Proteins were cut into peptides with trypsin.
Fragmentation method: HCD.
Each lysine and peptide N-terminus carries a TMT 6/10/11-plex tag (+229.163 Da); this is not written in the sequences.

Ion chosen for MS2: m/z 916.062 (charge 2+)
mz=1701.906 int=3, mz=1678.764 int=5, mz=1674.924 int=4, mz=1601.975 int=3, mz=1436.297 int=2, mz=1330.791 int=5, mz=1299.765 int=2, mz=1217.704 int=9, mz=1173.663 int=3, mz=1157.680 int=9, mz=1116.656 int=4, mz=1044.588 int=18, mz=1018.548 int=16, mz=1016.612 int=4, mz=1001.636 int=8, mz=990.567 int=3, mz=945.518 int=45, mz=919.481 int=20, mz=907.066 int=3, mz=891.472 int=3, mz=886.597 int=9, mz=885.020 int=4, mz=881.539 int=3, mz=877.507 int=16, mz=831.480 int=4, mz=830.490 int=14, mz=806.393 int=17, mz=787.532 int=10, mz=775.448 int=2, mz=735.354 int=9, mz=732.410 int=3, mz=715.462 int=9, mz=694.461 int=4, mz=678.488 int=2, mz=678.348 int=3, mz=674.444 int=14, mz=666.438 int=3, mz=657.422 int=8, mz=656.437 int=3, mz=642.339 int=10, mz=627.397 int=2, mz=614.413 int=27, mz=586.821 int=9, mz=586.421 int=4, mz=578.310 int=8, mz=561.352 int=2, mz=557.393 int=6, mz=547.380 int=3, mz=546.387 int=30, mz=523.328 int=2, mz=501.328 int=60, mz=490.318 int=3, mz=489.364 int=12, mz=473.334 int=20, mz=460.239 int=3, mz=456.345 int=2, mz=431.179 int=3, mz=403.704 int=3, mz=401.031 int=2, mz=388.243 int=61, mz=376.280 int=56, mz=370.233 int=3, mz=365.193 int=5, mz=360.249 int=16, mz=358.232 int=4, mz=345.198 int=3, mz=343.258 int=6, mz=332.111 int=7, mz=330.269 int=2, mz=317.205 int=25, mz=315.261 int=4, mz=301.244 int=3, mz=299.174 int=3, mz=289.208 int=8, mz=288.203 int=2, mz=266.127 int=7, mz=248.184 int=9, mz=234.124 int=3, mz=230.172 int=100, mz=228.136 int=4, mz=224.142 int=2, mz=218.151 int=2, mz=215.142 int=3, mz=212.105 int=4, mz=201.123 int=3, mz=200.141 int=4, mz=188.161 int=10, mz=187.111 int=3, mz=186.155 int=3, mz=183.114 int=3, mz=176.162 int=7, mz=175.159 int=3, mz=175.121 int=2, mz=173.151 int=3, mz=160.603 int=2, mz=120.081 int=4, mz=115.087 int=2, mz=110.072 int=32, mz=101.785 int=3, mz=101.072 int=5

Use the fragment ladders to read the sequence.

Taking the precursor at m/z 916.062 with its charge of 2+, we get a neutral mass of 1830.109 Da.

The y-ion series, read from the C-terminus, with a start of 19.018 (water plus a proton):
y1 376.280: +357.262 = K(+229.16)
y2 489.364: +113.084 = L/I
y3 546.387: +57.023 = G
y4 674.444: +128.057 = Q
y5 787.532: +113.088 = L/I
y6 886.597: +99.065 = V
y7 1001.636: +115.039 = D
y8 1116.656: +115.020 = D
y9 1217.704: +101.048 = T
y10 1330.791: +113.087 = L/I
Mass difference, last y ion to MH+: 500.33 = residues not identified by this step

The b ladder begins at 1.007 (a proton) and is read from the N-terminus:
b1 317.205: +316.198 = S with the terminal +229.16
b2 388.243: +71.038 = A
b3 501.328: +113.085 = L/I
b4 614.413: +113.085 = L/I
b5 715.462: +101.049 = T
b6 830.490: +115.028 = D
b7 945.518: +115.028 = D
b8 1044.588: +99.070 = V
b9 1157.680: +113.092 = L/I

The matched peptide reads SAIITDDVLQGIK and has a calculated mass of 1830.087 Da. The mass differences alone cannot distinguish L from I.

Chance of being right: 99%
Ion assignments: 376.28 y1 | 489.36 y2 | 546.39 y3 | 674.44 y4 | 787.53 y5 | 886.60 y6 | 1001.64 y7 | 1116.66 y8 | 1217.70 y9 | 1330.79 y10 | 317.21 b1 | 388.24 b2 | 501.33 b3 | 614.41 b4 | 715.46 b5 | 830.49 b6 | 945.52 b7 | 1044.59 b8 | 1157.68 b9 | 656.44 y4-H2O | 657.42 y4-NH3 | 370.23 b2-H2O | 289.21 a1 | 360.25 a2 | 473.33 a3 | 586.42 a4 | 215.14 int. IT | 299.17 int. LQG | 332.11 int. TDD | 431.18 int. TDDV | 101.07 imm. Q | 230.17 cleaved tag